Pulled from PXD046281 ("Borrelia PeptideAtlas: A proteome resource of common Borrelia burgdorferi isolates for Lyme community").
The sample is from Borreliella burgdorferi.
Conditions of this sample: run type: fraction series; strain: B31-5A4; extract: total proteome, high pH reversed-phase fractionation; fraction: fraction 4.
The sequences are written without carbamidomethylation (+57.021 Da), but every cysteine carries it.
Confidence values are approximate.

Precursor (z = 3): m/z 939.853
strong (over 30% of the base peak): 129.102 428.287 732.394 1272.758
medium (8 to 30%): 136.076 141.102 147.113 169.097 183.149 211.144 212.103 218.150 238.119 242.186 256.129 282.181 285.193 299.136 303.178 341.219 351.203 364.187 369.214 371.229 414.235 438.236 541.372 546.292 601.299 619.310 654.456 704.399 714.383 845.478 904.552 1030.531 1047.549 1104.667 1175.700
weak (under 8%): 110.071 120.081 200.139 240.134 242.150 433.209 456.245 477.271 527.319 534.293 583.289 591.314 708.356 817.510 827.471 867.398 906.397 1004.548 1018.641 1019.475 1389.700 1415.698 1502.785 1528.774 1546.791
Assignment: unidentified
Neutral mass: 2816.537 Da